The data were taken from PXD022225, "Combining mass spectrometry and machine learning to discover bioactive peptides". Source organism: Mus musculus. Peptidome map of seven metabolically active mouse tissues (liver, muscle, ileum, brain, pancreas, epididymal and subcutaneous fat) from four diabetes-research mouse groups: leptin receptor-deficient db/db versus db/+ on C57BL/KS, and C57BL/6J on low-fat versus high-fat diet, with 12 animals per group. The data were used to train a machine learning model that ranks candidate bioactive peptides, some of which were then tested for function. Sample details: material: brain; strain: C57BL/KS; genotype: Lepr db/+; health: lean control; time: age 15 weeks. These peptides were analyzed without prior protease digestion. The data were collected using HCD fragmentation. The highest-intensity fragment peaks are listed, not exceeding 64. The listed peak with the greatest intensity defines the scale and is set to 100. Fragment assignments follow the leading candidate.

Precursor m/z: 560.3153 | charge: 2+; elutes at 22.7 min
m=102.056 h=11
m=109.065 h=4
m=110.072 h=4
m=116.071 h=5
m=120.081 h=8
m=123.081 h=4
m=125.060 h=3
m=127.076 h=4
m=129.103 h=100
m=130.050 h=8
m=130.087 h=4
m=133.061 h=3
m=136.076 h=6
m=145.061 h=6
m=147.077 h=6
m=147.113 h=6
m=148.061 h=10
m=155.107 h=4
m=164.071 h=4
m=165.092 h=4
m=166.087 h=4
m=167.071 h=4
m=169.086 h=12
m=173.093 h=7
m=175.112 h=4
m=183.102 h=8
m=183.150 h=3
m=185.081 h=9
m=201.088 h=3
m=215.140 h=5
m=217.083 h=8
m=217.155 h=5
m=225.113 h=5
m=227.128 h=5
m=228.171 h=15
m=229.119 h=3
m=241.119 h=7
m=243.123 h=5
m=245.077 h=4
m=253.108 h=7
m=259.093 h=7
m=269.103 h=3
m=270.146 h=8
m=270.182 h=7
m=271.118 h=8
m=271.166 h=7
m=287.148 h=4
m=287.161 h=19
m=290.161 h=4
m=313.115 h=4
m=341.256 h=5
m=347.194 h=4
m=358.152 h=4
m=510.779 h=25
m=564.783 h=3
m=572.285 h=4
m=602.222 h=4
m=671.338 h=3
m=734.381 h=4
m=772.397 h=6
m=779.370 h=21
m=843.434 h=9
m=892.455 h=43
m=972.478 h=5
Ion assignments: 102.056 [E immonium] | 120.081 [F immonium] | 129.103 [y1-H2O] | 130.087 [y1-NH3] | 147.113 [y1] | 228.171 [b2] | 341.256 [b3] | 347.194 [y3] | 510.779 [y9++] | 779.370 [y7] | 892.455 [y8]
Call: VKLGNNFAEK
How sure: confident
Next best: none in contention
Explained intensity: 45%
Bond coverage: 5 of 9
Protein: Neuronal vesicle trafficking-associated protein 1 (Nsg1, Q62092)
Location: 2-11
Species: Mus musculus